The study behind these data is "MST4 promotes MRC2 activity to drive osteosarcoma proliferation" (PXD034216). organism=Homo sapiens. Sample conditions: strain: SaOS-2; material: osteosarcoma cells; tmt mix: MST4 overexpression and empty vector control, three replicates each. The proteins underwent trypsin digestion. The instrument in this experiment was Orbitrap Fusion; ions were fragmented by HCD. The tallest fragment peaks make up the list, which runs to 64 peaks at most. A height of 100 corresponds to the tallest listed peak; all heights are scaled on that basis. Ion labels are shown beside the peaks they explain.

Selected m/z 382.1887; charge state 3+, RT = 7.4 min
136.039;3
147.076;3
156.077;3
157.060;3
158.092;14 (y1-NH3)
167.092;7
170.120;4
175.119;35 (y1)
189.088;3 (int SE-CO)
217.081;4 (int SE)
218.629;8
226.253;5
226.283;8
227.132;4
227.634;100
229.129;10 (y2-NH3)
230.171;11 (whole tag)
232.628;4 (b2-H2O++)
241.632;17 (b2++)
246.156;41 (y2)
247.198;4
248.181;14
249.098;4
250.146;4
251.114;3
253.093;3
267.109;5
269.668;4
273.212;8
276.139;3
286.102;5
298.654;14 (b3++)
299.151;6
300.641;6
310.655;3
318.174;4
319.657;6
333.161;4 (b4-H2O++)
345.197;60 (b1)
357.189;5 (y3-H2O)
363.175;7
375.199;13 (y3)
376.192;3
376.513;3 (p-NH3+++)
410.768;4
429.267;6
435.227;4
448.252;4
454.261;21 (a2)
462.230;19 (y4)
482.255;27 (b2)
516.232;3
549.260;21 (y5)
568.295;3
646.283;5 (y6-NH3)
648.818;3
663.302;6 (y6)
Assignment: (tmt)-DHNSSEAR (very strong, 99%)
Modified residues: a TMT 6/10/11-plex tag on the N-terminus; Precursor mass error: -2.5 ppm; Explained intensity: 56%; Bond coverage: 7 of 7; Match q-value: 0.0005